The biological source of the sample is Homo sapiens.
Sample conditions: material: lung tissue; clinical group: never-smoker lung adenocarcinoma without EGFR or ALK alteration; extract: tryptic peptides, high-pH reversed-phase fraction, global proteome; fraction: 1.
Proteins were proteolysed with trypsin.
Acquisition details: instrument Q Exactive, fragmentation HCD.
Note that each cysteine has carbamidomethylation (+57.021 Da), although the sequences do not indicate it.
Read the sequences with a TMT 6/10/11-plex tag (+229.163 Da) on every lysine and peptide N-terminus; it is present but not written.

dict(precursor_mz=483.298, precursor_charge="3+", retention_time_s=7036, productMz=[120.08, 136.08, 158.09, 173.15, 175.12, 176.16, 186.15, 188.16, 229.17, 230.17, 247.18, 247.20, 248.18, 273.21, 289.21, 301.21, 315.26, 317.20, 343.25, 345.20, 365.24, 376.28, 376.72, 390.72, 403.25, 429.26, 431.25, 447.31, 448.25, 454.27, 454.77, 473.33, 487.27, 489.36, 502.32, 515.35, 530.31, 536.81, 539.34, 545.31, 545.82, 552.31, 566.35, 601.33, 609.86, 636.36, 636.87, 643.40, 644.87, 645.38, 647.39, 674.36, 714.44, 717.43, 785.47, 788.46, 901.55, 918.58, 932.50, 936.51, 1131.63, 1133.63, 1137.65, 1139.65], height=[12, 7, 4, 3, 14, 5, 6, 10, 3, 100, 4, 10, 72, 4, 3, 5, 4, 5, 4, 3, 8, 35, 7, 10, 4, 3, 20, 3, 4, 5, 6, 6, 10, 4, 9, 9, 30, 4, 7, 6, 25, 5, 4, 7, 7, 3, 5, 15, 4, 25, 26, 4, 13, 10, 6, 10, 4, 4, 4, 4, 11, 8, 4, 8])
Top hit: SNVLAAMRK (99%)
Chemical formula: C57[13C]8H116N16[15N]2O16S; Calculated mass: 1446.8746 Da; Cleavages seen: 7 of 8; From protein: Large ribosomal subunit protein eL36 (RPL36, Q9Y3U8); Taxon: Homo sapiens; Cleavage: one end was not made by the enzyme; Order taken from the database: M7-R8
Fragment annotation: 230.17 intact tag | 289.21 a1 | 317.20 b1 | 376.28 y1 | 403.25 y5++ | 431.25 b2 | 502.32 a3 | 515.35 y2-NH3 | 530.31 b3 | 536.81 b8++ | 566.35 y8++ | 643.40 b4 | 714.44 b5 | 717.43 y4-NH3 | 785.47 b6 | 788.46 y5-NH3 | 901.55 y6-NH3 | 918.58 y6